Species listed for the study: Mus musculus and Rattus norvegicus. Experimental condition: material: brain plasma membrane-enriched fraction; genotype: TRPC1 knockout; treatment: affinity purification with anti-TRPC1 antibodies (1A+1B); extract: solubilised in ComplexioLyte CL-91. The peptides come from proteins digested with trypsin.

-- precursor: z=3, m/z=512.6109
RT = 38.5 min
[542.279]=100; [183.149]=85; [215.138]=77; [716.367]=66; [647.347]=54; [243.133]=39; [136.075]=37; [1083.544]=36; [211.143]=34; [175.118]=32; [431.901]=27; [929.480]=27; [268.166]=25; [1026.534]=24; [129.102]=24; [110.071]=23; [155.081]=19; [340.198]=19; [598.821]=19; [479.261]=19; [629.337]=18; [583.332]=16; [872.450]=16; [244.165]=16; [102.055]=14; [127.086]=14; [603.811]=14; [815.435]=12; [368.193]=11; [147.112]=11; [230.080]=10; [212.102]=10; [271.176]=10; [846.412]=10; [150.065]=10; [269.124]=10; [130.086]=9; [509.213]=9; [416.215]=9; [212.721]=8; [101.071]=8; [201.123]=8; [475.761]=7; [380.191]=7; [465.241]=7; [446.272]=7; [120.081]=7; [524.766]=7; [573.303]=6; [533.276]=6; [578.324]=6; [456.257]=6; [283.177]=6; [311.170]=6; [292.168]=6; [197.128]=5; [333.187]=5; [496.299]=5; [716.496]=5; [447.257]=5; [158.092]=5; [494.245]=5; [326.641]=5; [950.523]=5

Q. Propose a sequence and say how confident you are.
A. LEPLGPGGVSGRPGKD (99%)

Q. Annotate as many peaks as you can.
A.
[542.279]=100 y12++; [183.149]=85 internal PL-CO; [215.138]=77 a2; [716.367]=66 y7; [647.347]=54 y14++; [243.133]=39 b2; [136.075]=37 ?; [1083.544]=36 y12; [211.143]=34 internal PL; [175.118]=32 ?; [431.901]=27 y14+++; [929.480]=27 y10; [268.166]=25 internal PLG; [1026.534]=24 y11; [129.102]=24 ?; [110.071]=23 ?; [155.081]=19 internal GP; [340.198]=19 ?; [598.821]=19 y13++; [479.261]=19 internal PLGPGG; [629.337]=18 y6; [583.332]=16 ?; [872.450]=16 y9; [244.165]=16 ?; [102.055]=14 immonium E; [127.086]=14 internal GP-CO; [603.811]=14 ?; [815.435]=12 y8; [368.193]=11 ?; [147.112]=11 ?; [230.080]=10 ?; [212.102]=10 internal GPG; [271.176]=10 ?; [846.412]=10 ?; [150.065]=10 ?; [269.124]=10 internal GPGG; [130.086]=9 ?; [509.213]=9 ?; [416.215]=9 y4; [212.721]=8 ?; [101.071]=8 ?; [201.123]=8 ?; [475.761]=7 ?; [380.191]=7 ?; [465.241]=7 y10++; [446.272]=7 ?; [120.081]=7 ?; [524.766]=7 ?; [573.303]=6 ?; [533.276]=6 y12-H2O++; [578.324]=6 ?; [456.257]=6 ?; [283.177]=6 internal PGK; [311.170]=6 internal PGGV; [292.168]=6 ?; [197.128]=5 ?; [333.187]=5 ?; [496.299]=5 ?; [716.496]=5 ?; [447.257]=5 ?; [158.092]=5 ?; [494.245]=5 ?; [326.641]=5 ?; [950.523]=5 ?